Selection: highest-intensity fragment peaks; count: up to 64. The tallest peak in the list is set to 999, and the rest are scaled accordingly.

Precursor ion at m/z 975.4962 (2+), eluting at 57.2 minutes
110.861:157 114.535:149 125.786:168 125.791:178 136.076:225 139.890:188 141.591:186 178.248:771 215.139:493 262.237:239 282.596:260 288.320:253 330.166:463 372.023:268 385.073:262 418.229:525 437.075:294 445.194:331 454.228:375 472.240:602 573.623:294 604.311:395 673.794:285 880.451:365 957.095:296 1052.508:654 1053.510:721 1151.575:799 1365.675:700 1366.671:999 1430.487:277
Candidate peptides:
#1 AALDTIDVVGDYLWSSPK (good, 90%)
PTMs: none | Calculated mass: 1948.9782 Da | Mass error: -0.2 ppm | Cleavages seen: 7 of 17 | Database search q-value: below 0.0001 | Observed mass: 1948.978 Da | Order not shown by the fragments: A1-T5, D7-V8, G10-D11, Y12-L13, S15-K18
Fragment ions:
- immonium Y, 136.076
- int. LDT, 330.166
- y4, 418.229
- int. DTID, 445.194
- b5-H2O, 454.228
- b5, 472.240
- y5, 604.311
- y7, 880.451
- y9, 1052.508
- y9+i, 1053.510
- y10, 1151.575
- y12, 1365.675
- y12+i, 1366.671

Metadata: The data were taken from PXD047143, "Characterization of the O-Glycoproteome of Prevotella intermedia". Species of origin: Prevotella intermedia ATCC 25611 = DSM 20706. Recorded for this sample: strain: ATCC 25611. The digestion used trypsin. Tandem mass spectra were obtained on Orbitrap Fusion Lumos.